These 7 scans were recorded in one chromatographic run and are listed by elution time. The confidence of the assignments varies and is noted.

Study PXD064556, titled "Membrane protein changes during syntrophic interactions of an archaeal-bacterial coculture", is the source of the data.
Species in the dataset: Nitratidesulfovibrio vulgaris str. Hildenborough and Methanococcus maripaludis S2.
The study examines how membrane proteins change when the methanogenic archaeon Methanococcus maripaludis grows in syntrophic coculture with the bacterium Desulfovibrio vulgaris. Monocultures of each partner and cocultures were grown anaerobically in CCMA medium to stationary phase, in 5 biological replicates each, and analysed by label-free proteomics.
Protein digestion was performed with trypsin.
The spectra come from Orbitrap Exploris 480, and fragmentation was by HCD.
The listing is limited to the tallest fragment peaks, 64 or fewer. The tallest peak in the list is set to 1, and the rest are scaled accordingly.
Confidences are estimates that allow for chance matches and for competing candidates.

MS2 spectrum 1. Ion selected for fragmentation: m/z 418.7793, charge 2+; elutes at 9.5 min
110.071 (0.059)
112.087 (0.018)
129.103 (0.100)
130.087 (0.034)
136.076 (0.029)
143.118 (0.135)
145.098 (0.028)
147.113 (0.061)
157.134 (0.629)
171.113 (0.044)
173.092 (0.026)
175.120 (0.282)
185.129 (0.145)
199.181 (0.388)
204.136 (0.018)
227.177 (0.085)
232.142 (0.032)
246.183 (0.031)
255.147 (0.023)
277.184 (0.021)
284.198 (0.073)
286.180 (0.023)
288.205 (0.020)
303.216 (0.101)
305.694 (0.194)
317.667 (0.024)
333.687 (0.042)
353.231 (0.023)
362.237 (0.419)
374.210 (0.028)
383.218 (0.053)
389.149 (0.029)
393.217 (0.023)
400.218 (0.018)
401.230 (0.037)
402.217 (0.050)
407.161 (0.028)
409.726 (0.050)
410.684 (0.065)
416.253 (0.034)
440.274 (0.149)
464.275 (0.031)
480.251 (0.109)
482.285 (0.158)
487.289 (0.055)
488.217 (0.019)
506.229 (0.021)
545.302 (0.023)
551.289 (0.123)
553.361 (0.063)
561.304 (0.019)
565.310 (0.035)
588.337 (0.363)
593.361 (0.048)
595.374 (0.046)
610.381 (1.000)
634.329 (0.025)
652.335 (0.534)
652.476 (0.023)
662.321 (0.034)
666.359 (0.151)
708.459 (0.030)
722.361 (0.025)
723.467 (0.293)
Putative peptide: ILGLHRK (probable, 90%)
Modifications: none; Precursor error: +5.8 ppm
Peak labels:
110.071 (0.059) H immonium
112.087 (0.018) R-NH3 immonium
129.103 (0.100) y1-H2O
130.087 (0.034) y1-NH3
136.076 (0.029) ?
143.118 (0.135) int(LG-CO)
145.098 (0.028) ?
147.113 (0.061) y1
157.134 (0.629) ?
171.113 (0.044) int(LG)
173.092 (0.026) ?
175.120 (0.282) ?
185.129 (0.145) ?
199.181 (0.388) a2
204.136 (0.018) ?
227.177 (0.085) b2
232.142 (0.032) ?
246.183 (0.031) ?
255.147 (0.023) ?
277.184 (0.021) y4 2+
284.198 (0.073) b3
286.180 (0.023) ?
288.205 (0.020) ?
303.216 (0.101) y2
305.694 (0.194) y5 2+
317.667 (0.024) ?
333.687 (0.042) ?
353.231 (0.023) ?
362.237 (0.419) y6 2+
374.210 (0.028) ?
383.218 (0.053) ?
389.149 (0.029) ?
393.217 (0.023) ?
400.218 (0.018) ?
401.230 (0.037) ?
402.217 (0.050) ?
407.161 (0.028) ?
409.726 (0.050) ?
410.684 (0.065) ?
416.253 (0.034) ?
440.274 (0.149) y3
464.275 (0.031) int(GLHR)
480.251 (0.109) ?
482.285 (0.158) ?
487.289 (0.055) ?
488.217 (0.019) ?
506.229 (0.021) ?
545.302 (0.023) ?
551.289 (0.123) ?
553.361 (0.063) y4
561.304 (0.019) ?
565.310 (0.035) ?
588.337 (0.363) ?
593.361 (0.048) y5-NH3
595.374 (0.046) ?
610.381 (1.000) y5
634.329 (0.025) ?
652.335 (0.534) ?
652.476 (0.023) ?
662.321 (0.034) ?
666.359 (0.151) ?
708.459 (0.030) ?
722.361 (0.025) ?
723.467 (0.293) y6
Apparently also in the isolation window: AITASM(+15.99)VK (2+), giving b2 = 185.129; y2 = 246.183; b3 = 286.180; y3 = 393.217; y4 = 480.251; y5 = 551.289; y6 = 652.335

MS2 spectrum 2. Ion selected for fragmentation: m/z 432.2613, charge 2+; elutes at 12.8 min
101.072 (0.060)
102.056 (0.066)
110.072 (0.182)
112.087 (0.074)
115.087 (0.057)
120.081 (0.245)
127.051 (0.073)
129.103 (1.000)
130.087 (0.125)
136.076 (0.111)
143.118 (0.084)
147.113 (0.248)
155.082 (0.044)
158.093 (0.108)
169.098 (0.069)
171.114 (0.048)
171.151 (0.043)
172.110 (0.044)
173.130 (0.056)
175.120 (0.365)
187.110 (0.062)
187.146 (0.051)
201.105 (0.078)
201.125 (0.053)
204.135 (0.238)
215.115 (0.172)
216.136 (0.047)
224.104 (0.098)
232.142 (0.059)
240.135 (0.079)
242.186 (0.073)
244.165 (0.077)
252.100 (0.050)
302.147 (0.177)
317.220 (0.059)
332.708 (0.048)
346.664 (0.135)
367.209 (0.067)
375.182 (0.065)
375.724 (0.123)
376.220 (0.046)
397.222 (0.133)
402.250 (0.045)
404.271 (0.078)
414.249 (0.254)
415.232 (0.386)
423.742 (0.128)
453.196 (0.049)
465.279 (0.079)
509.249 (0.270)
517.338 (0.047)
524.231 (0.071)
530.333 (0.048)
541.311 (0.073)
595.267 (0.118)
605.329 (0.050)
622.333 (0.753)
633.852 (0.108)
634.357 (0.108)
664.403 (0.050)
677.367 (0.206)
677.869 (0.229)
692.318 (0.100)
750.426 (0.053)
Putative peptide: LKLGYNR (outside chance, 30%)
Peak labels:
101.072 (0.060) ?
102.056 (0.066) ?
110.072 (0.182) ?
112.087 (0.074) R-NH3 immonium
115.087 (0.057) ?
120.081 (0.245) ?
127.051 (0.073) ?
129.103 (1.000) ?
130.087 (0.125) ?
136.076 (0.111) Y immonium
143.118 (0.084) ?
147.113 (0.248) ?
155.082 (0.044) ?
158.093 (0.108) y1-NH3
169.098 (0.069) ?
171.114 (0.048) ?
171.151 (0.043) ?
172.110 (0.044) ?
173.130 (0.056) ?
175.120 (0.365) y1
187.110 (0.062) ?
187.146 (0.051) ?
201.105 (0.078) ?
201.125 (0.053) ?
204.135 (0.238) ?
215.115 (0.172) ?
216.136 (0.047) ?
224.104 (0.098) ?
232.142 (0.059) ?
240.135 (0.079) ?
242.186 (0.073) b2
244.165 (0.077) ?
252.100 (0.050) ?
302.147 (0.177) ?
317.220 (0.059) ?
332.708 (0.048) ?
346.664 (0.135) ?
367.209 (0.067) ?
375.182 (0.065) ?
375.724 (0.123) ?
376.220 (0.046) ?
397.222 (0.133) ?
402.250 (0.045) ?
404.271 (0.078) ?
414.249 (0.254) ?
415.232 (0.386) ?
423.742 (0.128) parent-NH3 2+
453.196 (0.049) ?
465.279 (0.079) ?
509.249 (0.270) y4
517.338 (0.047) ?
524.231 (0.071) ?
530.333 (0.048) ?
541.311 (0.073) ?
595.267 (0.118) ?
605.329 (0.050) ?
622.333 (0.753) y5
633.852 (0.108) ?
634.357 (0.108) ?
664.403 (0.050) ?
677.367 (0.206) ?
677.869 (0.229) ?
692.318 (0.100) ?
750.426 (0.053) y6

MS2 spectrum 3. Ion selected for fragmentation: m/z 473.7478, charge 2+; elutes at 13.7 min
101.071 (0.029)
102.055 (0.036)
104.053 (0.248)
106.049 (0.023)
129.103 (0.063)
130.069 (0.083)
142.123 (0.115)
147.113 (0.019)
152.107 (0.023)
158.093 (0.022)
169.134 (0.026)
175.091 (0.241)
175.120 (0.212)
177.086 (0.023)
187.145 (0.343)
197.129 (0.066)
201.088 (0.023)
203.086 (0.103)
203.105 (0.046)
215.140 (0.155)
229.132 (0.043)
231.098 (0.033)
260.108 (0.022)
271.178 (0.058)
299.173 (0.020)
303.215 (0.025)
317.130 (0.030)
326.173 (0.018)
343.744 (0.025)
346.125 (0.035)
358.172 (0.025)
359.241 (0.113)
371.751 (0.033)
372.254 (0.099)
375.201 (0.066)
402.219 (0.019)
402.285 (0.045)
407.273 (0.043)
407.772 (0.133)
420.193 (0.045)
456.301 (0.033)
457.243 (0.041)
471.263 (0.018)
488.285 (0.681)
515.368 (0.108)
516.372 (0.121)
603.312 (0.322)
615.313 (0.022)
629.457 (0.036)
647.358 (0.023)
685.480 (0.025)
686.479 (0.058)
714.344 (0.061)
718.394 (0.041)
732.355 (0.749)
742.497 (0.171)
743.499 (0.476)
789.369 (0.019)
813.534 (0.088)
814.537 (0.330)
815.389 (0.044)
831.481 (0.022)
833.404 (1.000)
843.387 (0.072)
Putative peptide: ITEDIREA (probable, 95%)
Modifications: none; Precursor error: +4.6 ppm
Peak labels:
101.071 (0.029) ?
102.055 (0.036) E immonium
104.053 (0.248) ?
106.049 (0.023) ?
129.103 (0.063) ?
130.069 (0.083) ?
142.123 (0.115) ?
147.113 (0.019) ?
152.107 (0.023) ?
158.093 (0.022) ?
169.134 (0.026) ?
175.091 (0.241) ?
175.120 (0.212) ?
177.086 (0.023) ?
187.145 (0.343) a2
197.129 (0.066) b2-H2O
201.088 (0.023) y2-H2O
203.086 (0.103) ?
203.105 (0.046) int(TE-CO)
215.140 (0.155) b2
229.132 (0.043) ?
231.098 (0.033) int(TE)
260.108 (0.022) ?
271.178 (0.058) ?
299.173 (0.020) ?
303.215 (0.025) ?
317.130 (0.030) ?
326.173 (0.018) b3-H2O
343.744 (0.025) ?
346.125 (0.035) int(TED)
358.172 (0.025) y3-NH3
359.241 (0.113) ?
371.751 (0.033) ?
372.254 (0.099) ?
375.201 (0.066) y3
402.219 (0.019) ?
402.285 (0.045) ?
407.273 (0.043) ?
407.772 (0.133) ?
420.193 (0.045) ?
456.301 (0.033) ?
457.243 (0.041) ?
471.263 (0.018) y4-NH3
488.285 (0.681) y4
515.368 (0.108) ?
516.372 (0.121) ?
603.312 (0.322) y5
615.313 (0.022) ?
629.457 (0.036) ?
647.358 (0.023) ?
685.480 (0.025) ?
686.479 (0.058) ?
714.344 (0.061) y6-H2O
718.394 (0.041) ?
732.355 (0.749) y6
742.497 (0.171) ?
743.499 (0.476) ?
789.369 (0.019) ?
813.534 (0.088) ?
814.537 (0.330) ?
815.389 (0.044) y7-H2O
831.481 (0.022) ?
833.404 (1.000) y7
843.387 (0.072) ?
Apparently also in the isolation window: MAGGILVKR (2+), giving y1 = 175.120; b2 = 203.086; b3 = 260.108; y2 = 303.215; b4 = 317.130; y3 = 402.285; y4 = 515.368; y7 = 742.497; y8 = 813.534

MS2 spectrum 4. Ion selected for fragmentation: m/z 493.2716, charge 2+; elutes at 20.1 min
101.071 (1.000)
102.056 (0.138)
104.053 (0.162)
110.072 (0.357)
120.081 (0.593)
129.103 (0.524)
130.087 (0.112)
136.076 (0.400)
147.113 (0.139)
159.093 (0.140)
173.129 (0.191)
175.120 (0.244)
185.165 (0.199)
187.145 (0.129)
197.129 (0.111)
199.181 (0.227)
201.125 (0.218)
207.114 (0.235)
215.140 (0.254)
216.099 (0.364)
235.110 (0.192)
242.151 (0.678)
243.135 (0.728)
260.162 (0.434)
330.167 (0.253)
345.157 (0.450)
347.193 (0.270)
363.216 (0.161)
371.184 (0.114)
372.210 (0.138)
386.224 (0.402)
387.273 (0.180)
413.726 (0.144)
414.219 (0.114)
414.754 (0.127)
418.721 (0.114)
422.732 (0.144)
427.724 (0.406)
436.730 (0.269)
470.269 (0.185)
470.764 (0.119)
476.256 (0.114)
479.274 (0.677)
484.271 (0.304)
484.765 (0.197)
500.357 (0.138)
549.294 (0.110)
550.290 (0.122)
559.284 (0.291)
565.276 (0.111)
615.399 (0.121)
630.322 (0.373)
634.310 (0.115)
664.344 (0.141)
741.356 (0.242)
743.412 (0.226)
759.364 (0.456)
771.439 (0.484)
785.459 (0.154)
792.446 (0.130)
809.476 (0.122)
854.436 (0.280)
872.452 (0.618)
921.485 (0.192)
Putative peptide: no confident match

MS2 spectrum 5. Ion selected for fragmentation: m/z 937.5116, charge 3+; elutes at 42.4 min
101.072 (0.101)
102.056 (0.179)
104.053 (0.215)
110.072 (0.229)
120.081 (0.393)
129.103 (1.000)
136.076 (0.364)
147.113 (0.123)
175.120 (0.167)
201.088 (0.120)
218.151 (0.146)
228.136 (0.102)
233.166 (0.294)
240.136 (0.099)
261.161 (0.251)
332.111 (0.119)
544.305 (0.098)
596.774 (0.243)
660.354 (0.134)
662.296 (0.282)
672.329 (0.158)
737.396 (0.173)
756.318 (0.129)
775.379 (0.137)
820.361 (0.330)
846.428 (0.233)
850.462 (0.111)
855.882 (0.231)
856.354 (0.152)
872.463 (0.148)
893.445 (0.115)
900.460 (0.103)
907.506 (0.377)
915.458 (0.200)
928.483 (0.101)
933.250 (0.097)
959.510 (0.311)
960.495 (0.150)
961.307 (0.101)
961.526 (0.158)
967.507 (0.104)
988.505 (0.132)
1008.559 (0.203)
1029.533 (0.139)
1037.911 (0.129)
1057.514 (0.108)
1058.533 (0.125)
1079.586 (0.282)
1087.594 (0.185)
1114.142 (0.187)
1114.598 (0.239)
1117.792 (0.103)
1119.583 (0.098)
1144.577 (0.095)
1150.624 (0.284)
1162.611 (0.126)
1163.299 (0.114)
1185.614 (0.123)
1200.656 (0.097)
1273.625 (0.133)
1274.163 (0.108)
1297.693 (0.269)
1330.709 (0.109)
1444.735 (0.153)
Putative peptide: none found
A peptide near this m/z would explain some peaks: SDEVFFAATGISGGTFLR (2+), giving y1 = 175.120; b3 = 332.111; y7 = 737.396; y9 = 907.506; y11 = 1079.586; y12 = 1150.624; y13 = 1297.693

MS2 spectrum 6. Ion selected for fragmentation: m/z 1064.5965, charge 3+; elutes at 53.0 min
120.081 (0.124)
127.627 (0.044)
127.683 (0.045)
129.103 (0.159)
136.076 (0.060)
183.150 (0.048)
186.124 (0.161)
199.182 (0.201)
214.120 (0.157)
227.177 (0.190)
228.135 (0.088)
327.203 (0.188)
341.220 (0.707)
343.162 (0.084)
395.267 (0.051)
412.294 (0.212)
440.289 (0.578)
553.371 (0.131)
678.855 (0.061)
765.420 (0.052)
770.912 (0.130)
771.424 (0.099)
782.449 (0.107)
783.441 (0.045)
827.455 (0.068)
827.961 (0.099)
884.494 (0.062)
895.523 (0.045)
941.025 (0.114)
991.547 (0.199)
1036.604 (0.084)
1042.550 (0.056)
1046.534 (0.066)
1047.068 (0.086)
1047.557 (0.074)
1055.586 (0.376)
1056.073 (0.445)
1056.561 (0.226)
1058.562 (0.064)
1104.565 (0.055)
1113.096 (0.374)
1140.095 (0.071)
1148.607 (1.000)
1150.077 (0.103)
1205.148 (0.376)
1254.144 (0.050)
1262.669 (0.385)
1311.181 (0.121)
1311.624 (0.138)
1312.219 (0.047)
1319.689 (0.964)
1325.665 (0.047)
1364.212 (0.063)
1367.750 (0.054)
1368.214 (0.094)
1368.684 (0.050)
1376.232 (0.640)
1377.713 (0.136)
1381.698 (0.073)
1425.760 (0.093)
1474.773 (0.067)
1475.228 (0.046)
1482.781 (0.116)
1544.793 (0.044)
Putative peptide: none found

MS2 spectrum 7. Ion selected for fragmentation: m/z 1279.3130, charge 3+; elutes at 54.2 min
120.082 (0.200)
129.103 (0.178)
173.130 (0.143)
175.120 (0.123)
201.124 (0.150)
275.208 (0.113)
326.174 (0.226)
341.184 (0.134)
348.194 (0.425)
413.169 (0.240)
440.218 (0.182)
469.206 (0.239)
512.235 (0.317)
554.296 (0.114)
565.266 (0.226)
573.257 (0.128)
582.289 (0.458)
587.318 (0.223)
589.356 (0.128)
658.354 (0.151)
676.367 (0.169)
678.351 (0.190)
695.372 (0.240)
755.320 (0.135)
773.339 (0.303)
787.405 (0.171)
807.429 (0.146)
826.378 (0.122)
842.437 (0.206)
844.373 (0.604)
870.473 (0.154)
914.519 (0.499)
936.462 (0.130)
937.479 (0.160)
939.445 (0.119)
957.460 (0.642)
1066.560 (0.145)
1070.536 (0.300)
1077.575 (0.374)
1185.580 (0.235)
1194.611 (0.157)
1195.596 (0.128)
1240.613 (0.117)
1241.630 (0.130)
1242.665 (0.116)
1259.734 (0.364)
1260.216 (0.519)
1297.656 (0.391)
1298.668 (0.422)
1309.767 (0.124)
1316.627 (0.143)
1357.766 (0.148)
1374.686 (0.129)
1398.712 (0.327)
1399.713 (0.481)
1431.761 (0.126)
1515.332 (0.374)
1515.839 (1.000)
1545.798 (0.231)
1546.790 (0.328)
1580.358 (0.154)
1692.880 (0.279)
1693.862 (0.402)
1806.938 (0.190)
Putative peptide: not identified